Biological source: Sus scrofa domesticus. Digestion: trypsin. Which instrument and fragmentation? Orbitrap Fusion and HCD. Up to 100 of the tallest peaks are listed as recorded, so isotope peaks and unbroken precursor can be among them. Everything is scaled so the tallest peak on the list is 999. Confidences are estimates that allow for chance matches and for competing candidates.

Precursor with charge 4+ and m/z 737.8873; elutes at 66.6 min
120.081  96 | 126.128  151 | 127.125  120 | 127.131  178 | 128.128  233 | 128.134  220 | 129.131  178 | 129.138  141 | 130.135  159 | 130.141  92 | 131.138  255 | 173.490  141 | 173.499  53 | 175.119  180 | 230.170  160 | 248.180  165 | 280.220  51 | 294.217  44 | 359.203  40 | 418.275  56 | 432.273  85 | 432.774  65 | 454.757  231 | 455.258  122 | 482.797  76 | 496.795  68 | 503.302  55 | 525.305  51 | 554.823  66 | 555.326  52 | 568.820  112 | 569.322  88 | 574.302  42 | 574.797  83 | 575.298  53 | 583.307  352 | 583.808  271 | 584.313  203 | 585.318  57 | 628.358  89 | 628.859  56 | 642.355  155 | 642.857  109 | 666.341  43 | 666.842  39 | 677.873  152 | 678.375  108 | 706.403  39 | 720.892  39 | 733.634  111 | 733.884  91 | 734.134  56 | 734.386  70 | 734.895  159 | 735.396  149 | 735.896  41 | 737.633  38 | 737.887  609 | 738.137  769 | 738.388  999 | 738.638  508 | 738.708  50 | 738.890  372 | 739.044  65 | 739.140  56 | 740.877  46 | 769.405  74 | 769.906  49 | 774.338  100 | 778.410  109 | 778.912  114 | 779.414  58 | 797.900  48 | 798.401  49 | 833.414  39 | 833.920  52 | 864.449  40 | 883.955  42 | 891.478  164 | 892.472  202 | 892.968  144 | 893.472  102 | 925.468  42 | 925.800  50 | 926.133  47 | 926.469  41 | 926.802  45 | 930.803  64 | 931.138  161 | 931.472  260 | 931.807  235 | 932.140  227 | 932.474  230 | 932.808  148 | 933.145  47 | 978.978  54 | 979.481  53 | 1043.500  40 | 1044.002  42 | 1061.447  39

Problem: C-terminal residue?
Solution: It is arginine (R).

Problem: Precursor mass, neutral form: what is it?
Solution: Result 2947.520 Da; calc: (m/z − 1.00728) × 4.

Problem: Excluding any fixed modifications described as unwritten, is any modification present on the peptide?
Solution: Yes. Modification entry: a TMT 6/10/11-plex tag on the N-terminus and a TMT 6/10/11-plex tag on K1.

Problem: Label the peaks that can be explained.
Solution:
175.119: y1+
359.203: y3+
454.757: y8++
583.307: y10++
740.877: y13++
797.900: y14++
833.414: y15++
978.978: y18++
1043.500: y19++
294.217: b1++
432.273: b3++
496.795: b4++
525.305: b5++
568.820: b6++
642.355: b7++
677.873: b8++
734.895: b9++
778.410: b10++
892.472: b12++
925.468: b21+++
891.478: y8-NH3+
574.302: y10-H2O++
574.797: y10-NH3++
769.405: b10-H2O++
883.955: b12-NH3++
733.634: prec-NH3++++
737.887: prec++++
120.081: imm F
230.170: cleaved tag
126.128: reporter ion
127.125: reporter ion
127.131: reporter ion
128.128: reporter ion
128.134: reporter ion
129.131: reporter ion
129.138: reporter ion
130.135: reporter ion
130.141: reporter ion
131.138: reporter ion
432.774: b3++ isotope
455.258: y8++ isotope
569.322: b6++ isotope
575.298: y10-NH3++ isotope
583.808: y10++ isotope
584.313: y10++ 2nd isotope
642.857: b7++ isotope
678.375: b8++ isotope
733.884: prec-NH3++++ isotope
734.134: prec-NH3++++ 2nd isotope
734.386: prec-NH3++++ 3rd isotope
735.396: b9++ isotope
735.896: b9++ 2nd isotope
738.137: prec++++ isotope
738.388: prec++++ 2nd isotope
738.638: prec++++ 3rd isotope
769.906: b10-H2O++ isotope
778.912: b10++ isotope
779.414: b10++ 2nd isotope
798.401: y14++ isotope
833.920: y15++ isotope
892.968: b12++ isotope
893.472: b12++ 2nd isotope
925.800: b21+++ isotope
926.133: b21+++ 2nd isotope
926.469: b21+++ 3rd isotope
979.481: y18++ isotope
1044.002: y19++ isotope

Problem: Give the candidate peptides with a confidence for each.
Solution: (tmt)-K(tmt)FEEGSFANSIDQEPARPQPSR
P(correct): 99%
Other candidates: nothing close

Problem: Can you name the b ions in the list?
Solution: b1, b3, b4, b5, b6, b7, b8, b9, b10, b12 and b21.

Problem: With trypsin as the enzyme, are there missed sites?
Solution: n = 1; after K1.